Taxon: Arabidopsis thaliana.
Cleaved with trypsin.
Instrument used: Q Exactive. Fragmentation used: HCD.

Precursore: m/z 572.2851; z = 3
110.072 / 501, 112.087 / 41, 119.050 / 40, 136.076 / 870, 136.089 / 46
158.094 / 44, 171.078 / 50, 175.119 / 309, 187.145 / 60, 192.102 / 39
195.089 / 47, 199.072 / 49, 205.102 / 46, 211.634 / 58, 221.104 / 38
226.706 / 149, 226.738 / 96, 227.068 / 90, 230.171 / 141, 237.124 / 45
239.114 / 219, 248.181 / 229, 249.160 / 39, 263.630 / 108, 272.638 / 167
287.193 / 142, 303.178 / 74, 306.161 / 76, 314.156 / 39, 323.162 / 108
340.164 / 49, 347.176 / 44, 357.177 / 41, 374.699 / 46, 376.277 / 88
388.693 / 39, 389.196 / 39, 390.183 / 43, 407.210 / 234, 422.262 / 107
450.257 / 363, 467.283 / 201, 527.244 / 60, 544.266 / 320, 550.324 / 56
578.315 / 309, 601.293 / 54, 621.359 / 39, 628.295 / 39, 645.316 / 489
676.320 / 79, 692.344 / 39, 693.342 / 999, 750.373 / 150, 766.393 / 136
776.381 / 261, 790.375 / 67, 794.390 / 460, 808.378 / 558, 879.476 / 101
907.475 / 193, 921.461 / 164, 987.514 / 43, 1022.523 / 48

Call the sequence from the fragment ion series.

Precursor: m/z 572.2851; charge: 3+; neutral mass: 1713.833 Da.

Start at 19.018 (water plus a proton) and follow the y series from the C-terminus:
y1 175.119: +156.101 = R
y2 306.161: +131.042 = M
y3 407.210: +101.049 = T
y4 544.266: +137.056 = H
y5 645.316: +101.050 = T
y6 808.378: +163.062 = Y
y7 921.461: +113.083 = L/I
From the final y ion to the whole peptide (MH+): 793.38 = an unresolved gap

The b series is read from the N-terminus and starts from a proton (1.007):
b1 287.193: +286.186 = G with the terminal +229.16
b2 450.257: +163.064 = Y
b3 578.315: +128.058 = Q
b4 693.342: +115.027 = D
b5 794.390: +101.048 = T
b6 907.475: +113.085 = L/I

This spectrum was matched to [TMT6plex]-GYQDTLYTHTMR, which has a computed mass of 1713.835 Da. Note that the steps do not separate L from I.

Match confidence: probable, 90%
Annotation:
110.072  immonium H
112.087  immonium R-NH3
136.076  immonium Y
158.094  y1-NH3+
175.119  y1+
221.104  internal-TH-H2O
230.171  intact tag
239.114  internal-TH
263.630  y4-H2O++
272.638  y4++
287.193  b1+
306.161  y2+
314.156  y5-H2O++
323.162  y5++
340.164  internal-THT
389.196  y3-H2O+
390.183  y3-NH3+
407.210  y3+
422.262  a2+
450.257  b2+
527.244  y4-NH3+
544.266  y4+
550.324  a3+
578.315  b3+
628.295  y5-NH3+
645.316  y5+
676.320  b4-NH3+
693.342  b4+
766.393  a5+
776.381  b5-H2O+
790.375  y6-H2O+
794.390  b5+
808.378  y6+
879.476  a6+
907.475  b6+
921.461  y7+